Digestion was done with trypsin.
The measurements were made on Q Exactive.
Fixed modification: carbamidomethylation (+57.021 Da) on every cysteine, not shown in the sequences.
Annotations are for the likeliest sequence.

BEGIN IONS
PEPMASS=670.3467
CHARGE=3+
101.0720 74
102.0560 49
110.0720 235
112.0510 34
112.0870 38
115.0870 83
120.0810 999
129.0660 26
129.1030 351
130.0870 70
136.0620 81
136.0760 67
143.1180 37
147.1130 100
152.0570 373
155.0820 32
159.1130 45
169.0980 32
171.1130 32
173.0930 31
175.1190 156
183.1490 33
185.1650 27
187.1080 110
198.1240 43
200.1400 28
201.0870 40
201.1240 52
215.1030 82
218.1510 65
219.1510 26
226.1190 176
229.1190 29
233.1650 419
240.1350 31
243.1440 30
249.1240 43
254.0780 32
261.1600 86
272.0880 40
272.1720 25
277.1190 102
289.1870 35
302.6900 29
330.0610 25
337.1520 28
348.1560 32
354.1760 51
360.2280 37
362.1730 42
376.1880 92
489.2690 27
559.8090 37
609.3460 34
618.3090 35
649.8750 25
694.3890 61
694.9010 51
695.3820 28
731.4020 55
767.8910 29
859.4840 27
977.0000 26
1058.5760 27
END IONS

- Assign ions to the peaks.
  * 147.1130 = y1
* 218.1510 = y2
* 289.1870 = y3
* 360.2280 = y4
* 489.2690 = y5
* 618.3090 = y6
* 731.4020 = y7
* 859.4840 = y8
* 1058.5760 = y10
* 767.8910 = y14++
* 261.1600 = b2
* 376.1880 = b3
* 129.1030 = y1-H2O
* 130.0870 = y1-NH3
* 200.1400 = y2-H2O
* 201.1240 = y2-NH3
* 233.1650 = a2
* 173.0930 = int. EA-CO
* 187.1080 = int. DV-CO
* 201.0870 = int. EA
* 215.1030 = int. DV
* 229.1190 = int. ID
* 249.1240 = int. FE-CO
* 277.1190 = int. FE
* 348.1560 = int. FEA
* 362.1730 = int. DVF
* 101.0720 = Q immonium
* 102.0560 = E immonium
* 120.0810 = F immonium

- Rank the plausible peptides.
  FIDVFEAEAQKIEEAAAK
Estimated confidence: high

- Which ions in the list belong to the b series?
  b2 and b3.

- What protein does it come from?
  GMP synthase [glutamine-hydrolyzing] (gua-3, Q7S4T9), residues 320 to 337.

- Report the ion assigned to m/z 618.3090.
  The ion observed at m/z 618.3090 is y6. It represents the last 6 residues (EEAAAK), charge 1+.

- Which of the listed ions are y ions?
  y1, y2, y3, y4, y5, y6, y7, y8, y10 and y14.